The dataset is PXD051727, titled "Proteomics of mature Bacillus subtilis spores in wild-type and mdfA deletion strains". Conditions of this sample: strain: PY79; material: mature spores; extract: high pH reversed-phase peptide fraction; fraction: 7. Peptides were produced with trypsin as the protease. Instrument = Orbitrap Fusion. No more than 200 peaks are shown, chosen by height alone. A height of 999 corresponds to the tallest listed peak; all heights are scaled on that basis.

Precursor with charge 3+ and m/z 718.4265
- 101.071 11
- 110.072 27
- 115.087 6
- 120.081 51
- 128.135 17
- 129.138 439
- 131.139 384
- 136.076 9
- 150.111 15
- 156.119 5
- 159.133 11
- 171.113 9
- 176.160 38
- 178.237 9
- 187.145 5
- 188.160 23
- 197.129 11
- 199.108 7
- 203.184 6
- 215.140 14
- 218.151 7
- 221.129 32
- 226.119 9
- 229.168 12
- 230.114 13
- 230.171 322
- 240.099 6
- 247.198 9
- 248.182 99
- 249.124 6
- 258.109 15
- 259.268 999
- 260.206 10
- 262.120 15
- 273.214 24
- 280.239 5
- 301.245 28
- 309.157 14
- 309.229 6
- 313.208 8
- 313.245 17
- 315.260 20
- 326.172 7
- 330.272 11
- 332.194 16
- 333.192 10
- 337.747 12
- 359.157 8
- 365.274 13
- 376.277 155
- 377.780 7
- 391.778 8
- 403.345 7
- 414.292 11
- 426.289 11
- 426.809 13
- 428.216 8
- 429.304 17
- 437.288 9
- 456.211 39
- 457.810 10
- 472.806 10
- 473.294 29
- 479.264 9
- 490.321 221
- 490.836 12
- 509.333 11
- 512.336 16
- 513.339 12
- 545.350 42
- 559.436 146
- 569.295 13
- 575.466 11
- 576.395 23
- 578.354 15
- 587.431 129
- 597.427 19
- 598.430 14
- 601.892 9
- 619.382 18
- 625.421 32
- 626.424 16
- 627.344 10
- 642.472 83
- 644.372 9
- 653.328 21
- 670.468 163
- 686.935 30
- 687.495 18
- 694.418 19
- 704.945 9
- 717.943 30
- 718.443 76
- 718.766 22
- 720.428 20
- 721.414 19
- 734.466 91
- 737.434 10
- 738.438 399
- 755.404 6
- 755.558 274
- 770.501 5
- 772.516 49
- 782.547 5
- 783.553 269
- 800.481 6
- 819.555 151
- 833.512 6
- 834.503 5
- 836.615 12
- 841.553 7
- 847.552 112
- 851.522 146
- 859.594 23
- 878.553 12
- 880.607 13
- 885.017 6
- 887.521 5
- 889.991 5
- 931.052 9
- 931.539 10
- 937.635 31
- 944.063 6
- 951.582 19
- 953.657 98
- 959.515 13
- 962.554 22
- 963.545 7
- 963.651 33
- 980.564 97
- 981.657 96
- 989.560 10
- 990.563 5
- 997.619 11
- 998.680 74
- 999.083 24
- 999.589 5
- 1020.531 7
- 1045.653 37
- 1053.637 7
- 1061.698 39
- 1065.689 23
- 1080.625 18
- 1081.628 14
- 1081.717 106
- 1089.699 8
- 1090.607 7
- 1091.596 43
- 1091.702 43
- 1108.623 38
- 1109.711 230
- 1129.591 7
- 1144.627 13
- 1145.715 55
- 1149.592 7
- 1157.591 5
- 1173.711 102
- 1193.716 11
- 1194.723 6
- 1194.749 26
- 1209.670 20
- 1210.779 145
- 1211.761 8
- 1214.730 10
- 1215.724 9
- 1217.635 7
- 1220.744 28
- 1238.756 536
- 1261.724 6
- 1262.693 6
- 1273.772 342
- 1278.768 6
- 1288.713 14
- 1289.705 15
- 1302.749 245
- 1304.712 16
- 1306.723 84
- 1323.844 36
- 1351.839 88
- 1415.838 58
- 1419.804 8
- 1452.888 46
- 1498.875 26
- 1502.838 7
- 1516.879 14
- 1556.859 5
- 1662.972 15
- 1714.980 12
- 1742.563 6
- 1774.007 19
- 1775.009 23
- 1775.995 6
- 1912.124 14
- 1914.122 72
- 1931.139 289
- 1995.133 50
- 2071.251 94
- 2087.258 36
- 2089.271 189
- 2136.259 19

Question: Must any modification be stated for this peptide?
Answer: Yes; a TMT 6/10/11-plex tag on the N-terminus, a TMT 6/10/11-plex tag on K1, oxidation on M2 and a TMT 6/10/11-plex tag on K12.

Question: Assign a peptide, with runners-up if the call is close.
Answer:
- (tmt)-K(tmt)M(ox)LPTQEITFNK(tmt), 99%

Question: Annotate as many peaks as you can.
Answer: {"101.071": "Imm-Q", "120.081": "Imm-F", "128.135": "reporter ion", "129.138": "reporter ion", "131.139": "reporter ion", "230.171": "tag ion", "359.157": "int TQE", "376.277": "y_1", "456.211": "int PTQE", "472.806": "b_4^2", "473.294": "y_2-17", "490.321": "y_2", "559.436": "a_1", "569.295": "int PTQEI", "578.354": "b_6-18^2", "587.431": "b_1", "619.382": "y_3-18", "670.468": "b_2-64", "720.428": "y_4-18", "721.414": "y_4-17", "734.466": "b_2", "738.438": "y_4", "783.553": "b_3-64", "819.555": "a_3", "833.512": "y_5-18", "834.503": "y_5-17", "847.552": "b_3", "851.522": "y_5", "880.607": "b_4-64", "962.554": "y_6-18", "963.545": "y_6-17", "980.564": "y_6", "981.657": "b_5-64", "1045.653": "b_5", "1090.607": "y_7-18", "1091.596": "y_7-17", "1108.623": "y_7", "1109.711": "b_6-64", "1145.715": "a_6", "1173.711": "b_6", "1209.670": "y_8", "1238.756": "b_7-64", "1288.713": "y_9-18", "1289.705": "y_9-17", "1302.749": "b_7", "1306.723": "y_9", "1351.839": "b_8-64", "1415.838": "b_8", "1419.804": "y_10", "1452.888": "b_9-64", "1498.875": "b_9-18", "1502.838": "y_11-64", "1516.879": "b_9"}

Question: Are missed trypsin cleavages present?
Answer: Total missed: 1 (after K1).